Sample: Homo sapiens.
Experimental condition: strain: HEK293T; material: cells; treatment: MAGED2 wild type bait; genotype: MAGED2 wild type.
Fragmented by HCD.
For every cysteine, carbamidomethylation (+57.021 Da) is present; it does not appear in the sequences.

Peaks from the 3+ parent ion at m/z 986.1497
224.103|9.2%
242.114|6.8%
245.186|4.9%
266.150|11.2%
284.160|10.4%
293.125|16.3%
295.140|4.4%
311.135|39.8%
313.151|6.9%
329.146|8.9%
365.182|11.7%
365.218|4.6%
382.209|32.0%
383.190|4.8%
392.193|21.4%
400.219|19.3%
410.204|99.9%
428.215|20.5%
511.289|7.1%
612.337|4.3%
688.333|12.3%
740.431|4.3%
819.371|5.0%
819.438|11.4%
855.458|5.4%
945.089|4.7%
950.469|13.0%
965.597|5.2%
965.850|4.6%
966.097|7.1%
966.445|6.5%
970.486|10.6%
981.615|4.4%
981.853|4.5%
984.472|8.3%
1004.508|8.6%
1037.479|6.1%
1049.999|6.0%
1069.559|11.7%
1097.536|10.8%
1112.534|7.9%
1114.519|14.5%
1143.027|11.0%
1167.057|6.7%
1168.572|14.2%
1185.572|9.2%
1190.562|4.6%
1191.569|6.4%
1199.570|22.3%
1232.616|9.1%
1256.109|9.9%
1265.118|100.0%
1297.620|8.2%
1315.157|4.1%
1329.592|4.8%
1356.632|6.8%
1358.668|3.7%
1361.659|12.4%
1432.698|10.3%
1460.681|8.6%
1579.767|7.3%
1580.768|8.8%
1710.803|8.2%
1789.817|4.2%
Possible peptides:
  SGPSVPVSVQTKDDVYEAFMKEMEGLL (fairly confident)
Modifications: none; Formula: C130H206N30O44S2; Calculated mass: 2955.4246 Da; Error: +0.9 ppm; Cleavages seen: 11 of 26; Protein: WW domain-binding protein 11 (WBP11, Q9Y2W2); Protein positions: 615-641; Observed mass: 2955.427 Da; Stretches of unproven order: S1-P3, P6-V7, S8-K12, D13-V15, M20-G25
Fragment annotation: 224.103 [b_3-H2O]; 242.114 [b_3]; 245.186 [y_2]; 266.150 [PSV-H2O internal]; 284.160 [PSV internal]; 311.135 [b_4-H2O]; 329.146 [b_4]; 400.219 [a_5]; 410.204 [b_5-H2O]; 428.215 [b_5]; 511.289 [PVSVQ internal]; 612.337 [PVSVQT internal]; 950.469 [y_8]; 1097.536 [y_9]; 1167.057 [y_20 2+]; 1168.572 [y_10]; 1256.109 [y_22-H2O 2+]; 1265.118 [y_22 2+]; 1297.620 [y_11]; 1356.632 [b_25 2+]; 1460.681 [y_12]; 1789.817 [y_15]